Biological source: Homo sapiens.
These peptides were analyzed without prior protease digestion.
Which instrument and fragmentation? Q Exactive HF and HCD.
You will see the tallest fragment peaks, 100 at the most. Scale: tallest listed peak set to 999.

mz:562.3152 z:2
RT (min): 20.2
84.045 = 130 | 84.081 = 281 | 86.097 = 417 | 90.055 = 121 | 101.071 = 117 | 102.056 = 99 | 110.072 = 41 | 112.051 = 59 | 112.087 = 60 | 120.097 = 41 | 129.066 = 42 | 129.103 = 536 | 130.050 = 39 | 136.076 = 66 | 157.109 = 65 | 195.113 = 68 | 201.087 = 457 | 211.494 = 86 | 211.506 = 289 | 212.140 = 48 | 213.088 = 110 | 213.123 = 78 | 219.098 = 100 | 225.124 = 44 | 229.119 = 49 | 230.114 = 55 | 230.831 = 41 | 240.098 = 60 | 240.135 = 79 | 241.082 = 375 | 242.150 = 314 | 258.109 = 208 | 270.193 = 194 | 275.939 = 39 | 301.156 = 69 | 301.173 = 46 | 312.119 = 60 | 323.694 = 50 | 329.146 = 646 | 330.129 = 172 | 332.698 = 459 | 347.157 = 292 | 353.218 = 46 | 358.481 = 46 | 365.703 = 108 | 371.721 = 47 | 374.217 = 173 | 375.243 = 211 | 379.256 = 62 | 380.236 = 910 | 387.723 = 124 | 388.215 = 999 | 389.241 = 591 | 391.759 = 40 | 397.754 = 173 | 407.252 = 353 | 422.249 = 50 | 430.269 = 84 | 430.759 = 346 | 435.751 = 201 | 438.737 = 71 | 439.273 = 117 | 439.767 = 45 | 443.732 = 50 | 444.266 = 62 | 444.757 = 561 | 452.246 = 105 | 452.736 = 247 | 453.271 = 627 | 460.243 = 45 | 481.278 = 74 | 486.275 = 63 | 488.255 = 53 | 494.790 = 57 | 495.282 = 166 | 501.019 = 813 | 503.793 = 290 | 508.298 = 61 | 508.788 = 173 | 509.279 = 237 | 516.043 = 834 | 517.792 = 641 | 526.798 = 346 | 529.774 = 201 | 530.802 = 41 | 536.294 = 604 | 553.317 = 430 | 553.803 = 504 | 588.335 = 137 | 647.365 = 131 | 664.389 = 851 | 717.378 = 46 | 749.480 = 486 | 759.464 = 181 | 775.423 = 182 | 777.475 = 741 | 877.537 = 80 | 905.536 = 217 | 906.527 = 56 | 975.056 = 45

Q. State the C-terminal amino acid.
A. Residue: alanine (A).

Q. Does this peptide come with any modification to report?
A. No, none to report.

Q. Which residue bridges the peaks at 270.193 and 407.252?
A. They sit 137.059 apart, and that matches histidine (H) (residue mass 137.059).

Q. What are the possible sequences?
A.
* RLHEKIQEA	very strong

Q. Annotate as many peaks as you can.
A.
| m/z | ion |
|---|---|
| 84.045 | imm E-H2O |
| 84.081 | imm K-NH3 |
| 86.097 | imm L/I |
| 90.055 | y1 |
| 101.071 | imm Q |
| 102.056 | imm E |
| 110.072 | imm H |
| 112.087 | imm R-NH3 |
| 201.087 | y2-H2O |
| 219.098 | y2 |
| 230.114 | int(QE-CO) |
| 240.098 | int(QE-H2O) |
| 242.150 | int(IQ) |
| 258.109 | int(QE) |
| 270.193 | b2 |
| 323.694 | b5-H2O²⁺ |
| 329.146 | y3-H2O |
| 330.129 | y3-NH3 |
| 332.698 | b5²⁺ |
| 347.157 | y3 |
| 379.256 | a3 |
| 380.236 | b6-H2O²⁺ |
| 389.241 | b6²⁺ |
| 407.252 | b3 |
| 444.266 | b7-H2O²⁺ |
| 444.757 | b7-NH3²⁺ |
| 453.271 | b7²⁺ |
| 460.243 | y4 |
| 508.298 | a4 |
| 508.788 | b8-H2O²⁺ |
| 509.279 | b8-NH3²⁺ |
| 517.792 | b8²⁺ |
| 536.294 | b4 |
| 553.803 | prec-NH3²⁺ |
| 588.335 | y5 |
| 647.365 | b5-NH3 |
| 664.389 | b5 |
| 717.378 | y6 |
| 749.480 | a6 |
| 759.464 | b6-H2O |
| 777.475 | b6 |
| 877.537 | a7 |
| 905.536 | b7 |